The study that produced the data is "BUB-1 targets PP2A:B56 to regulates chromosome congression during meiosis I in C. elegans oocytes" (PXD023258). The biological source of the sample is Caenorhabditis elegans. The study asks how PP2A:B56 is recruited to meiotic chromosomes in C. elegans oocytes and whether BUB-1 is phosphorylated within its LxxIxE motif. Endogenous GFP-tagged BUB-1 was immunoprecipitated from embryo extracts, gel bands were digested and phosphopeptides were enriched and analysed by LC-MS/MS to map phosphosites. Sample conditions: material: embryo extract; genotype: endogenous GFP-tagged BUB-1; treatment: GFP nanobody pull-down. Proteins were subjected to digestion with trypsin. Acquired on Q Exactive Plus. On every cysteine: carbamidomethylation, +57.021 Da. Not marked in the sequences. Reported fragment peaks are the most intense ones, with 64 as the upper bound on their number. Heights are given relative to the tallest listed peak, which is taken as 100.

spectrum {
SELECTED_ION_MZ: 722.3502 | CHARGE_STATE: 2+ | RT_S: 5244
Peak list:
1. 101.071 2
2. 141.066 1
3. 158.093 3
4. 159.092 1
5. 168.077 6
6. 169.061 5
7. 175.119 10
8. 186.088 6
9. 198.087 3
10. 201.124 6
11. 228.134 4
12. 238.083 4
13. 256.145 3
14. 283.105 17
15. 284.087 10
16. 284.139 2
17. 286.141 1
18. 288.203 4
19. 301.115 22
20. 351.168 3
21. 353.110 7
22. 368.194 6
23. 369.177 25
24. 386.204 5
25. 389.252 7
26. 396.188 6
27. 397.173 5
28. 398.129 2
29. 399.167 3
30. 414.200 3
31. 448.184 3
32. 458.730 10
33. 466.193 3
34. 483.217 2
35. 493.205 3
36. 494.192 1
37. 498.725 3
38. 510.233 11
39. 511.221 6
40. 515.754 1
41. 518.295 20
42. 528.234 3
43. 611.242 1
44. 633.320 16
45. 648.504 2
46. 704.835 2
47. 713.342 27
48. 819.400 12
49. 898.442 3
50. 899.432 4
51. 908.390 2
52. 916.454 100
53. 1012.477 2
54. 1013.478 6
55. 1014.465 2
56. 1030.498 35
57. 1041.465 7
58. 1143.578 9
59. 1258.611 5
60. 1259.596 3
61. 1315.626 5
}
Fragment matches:
175.119	y1
288.203	y2
389.252	y3
518.295	y4
633.320	y5
819.400	y6
916.454	y7
458.730	y7²⁺
1030.498	y8
515.754	y8²⁺
1143.578	y9
1258.611	y10
1315.626	y11
186.088	b2
301.115	b3
414.200	b4
898.442	y7-H2O
899.432	y7-NH3
1012.477	y8-H2O
1013.478	y8-NH3
168.077	b2-H2O
169.061	b2-NH3
283.105	b3-H2O
284.087	b3-NH3
396.188	b4-H2O
397.173	b4-NH3
510.233	b5-H2O
511.221	b5-NH3
908.390	b8-H2O
101.071	a1
158.093	a2
386.204	a4
713.342	precursor-H2O²⁺
228.134	internal IN
256.145	internal PW-CO
284.139	internal PW
286.141	internal GDI
399.167	internal PWD
159.092	imm W
Top candidate: QGDINPWDETLR
Confidence: 0.99
Formula: C62H94N18O22